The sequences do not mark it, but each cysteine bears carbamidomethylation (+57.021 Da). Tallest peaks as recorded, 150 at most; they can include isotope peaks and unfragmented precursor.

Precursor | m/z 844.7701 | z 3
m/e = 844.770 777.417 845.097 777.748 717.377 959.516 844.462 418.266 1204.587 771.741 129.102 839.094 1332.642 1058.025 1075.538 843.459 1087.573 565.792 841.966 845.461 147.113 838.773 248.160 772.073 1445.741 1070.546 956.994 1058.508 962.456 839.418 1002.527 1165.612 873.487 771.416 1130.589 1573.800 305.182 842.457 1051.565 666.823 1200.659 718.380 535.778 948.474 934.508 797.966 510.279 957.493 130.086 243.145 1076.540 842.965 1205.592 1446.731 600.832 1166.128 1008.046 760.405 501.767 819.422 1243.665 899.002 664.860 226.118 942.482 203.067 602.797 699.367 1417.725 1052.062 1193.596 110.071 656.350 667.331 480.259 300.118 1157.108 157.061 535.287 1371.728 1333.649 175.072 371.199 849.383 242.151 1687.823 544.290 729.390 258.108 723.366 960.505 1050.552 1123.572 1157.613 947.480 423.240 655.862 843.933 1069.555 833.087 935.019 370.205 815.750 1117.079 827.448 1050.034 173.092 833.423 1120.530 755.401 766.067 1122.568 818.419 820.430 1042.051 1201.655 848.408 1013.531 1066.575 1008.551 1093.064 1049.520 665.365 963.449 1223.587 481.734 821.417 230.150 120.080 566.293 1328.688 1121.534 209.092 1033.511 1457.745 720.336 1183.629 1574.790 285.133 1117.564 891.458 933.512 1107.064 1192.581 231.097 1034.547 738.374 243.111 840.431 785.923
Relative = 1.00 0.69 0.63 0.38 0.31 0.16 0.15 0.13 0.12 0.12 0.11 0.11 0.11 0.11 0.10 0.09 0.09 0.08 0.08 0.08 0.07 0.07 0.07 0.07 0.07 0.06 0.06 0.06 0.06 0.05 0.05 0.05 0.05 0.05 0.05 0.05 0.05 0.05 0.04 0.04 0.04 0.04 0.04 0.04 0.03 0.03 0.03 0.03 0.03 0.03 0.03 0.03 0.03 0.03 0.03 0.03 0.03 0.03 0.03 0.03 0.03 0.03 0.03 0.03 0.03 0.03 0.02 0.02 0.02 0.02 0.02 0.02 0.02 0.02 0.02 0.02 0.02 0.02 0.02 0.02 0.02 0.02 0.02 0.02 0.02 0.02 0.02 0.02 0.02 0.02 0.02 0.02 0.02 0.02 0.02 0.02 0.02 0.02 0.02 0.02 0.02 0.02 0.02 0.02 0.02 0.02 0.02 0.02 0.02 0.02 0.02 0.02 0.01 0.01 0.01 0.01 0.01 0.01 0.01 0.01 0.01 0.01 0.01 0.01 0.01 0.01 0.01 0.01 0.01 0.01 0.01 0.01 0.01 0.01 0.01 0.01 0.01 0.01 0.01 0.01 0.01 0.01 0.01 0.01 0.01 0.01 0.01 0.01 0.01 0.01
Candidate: SDPTYRELIEQLQNKPSDLGTK
P(correct): 0.99
Modifications: none; Calculated monoisotopic mass: 2531.2867 Da; Bond coverage: 18 of 21; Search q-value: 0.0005; Protein match: Stress-induced-phosphoprotein 1 (Stip1, Q60864); Taxon: Mus musculus
Assigned peaks:
parent 3+: 844.770
y14-NH3 2+: 777.417
parent 3+ isotope: 845.097
y7: 717.377
y9: 959.516
y4: 418.266
b10: 1204.587
y1-H2O: 129.102
parent-NH3 3+: 839.094
b11: 1332.642
b18 2+: 1058.025
b9: 1075.538
y10: 1087.573
y1: 147.113
parent-H2O 3+: 838.773
y2: 248.160
b12: 1445.741
y10-NH3: 1070.546
b16 2+: 956.994
b9-NH3: 1058.508
b8: 962.456
y20 2+: 1165.612
b13: 1573.800
y3: 305.182
y15 2+: 842.457
b11 2+: 666.823
y11: 1200.659
y7 isotope: 718.380
y10-NH3 2+: 535.778
b16-NH3 2+: 948.474
b16 2+ isotope: 957.493
y1-NH3: 130.086
int(NK): 243.145
b9 isotope: 1076.540
y15 2+ isotope: 842.965
b10 isotope: 1205.592
y11 2+: 600.832
y12 2+: 664.860
y9-NH3: 942.482
b2: 203.067
b10 2+: 602.797
y7-H2O: 699.367
a12: 1417.725
b21 2+: 1193.596
y12-NH3 2+: 656.350
b11 2+ isotope: 667.331
y9 2+: 480.259
b3: 300.118
y20-NH3 2+: 1157.108
y10-H2O 2+: 535.287
b11 isotope: 1333.649
a2: 175.072
b7: 849.383
int(QL): 242.151
b14: 1687.823
y10 2+: 544.290
y13 2+: 729.390
int(EQ): 258.108
b12 2+: 723.366
y20-NH3 2+ isotope: 1157.613
y8 2+: 423.240
y12-H2O 2+: 655.862
y10-H2O: 1069.555
y19 2+: 1117.079
y11 isotope: 1201.655
y18 2+: 1066.575
b18-NH3 2+: 1049.520
y12 2+ isotope: 665.365
b8 2+: 481.734
y2-H2O: 230.150
y13: 1457.745
b6: 720.336
y11-NH3: 1183.629
y14 2+: 785.923

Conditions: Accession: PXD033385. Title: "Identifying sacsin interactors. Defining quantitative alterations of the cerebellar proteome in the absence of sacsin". The study's record names Homo sapiens and Mus musculus. Sample details: strain: C57BL/6; material: cerebellum; genotype: wild type; extract: whole tissue lysate (8 M urea); method: Orbitrap Exploris 480. Enzyme used for proteolysis: trypsin. Fragmentation: HCD.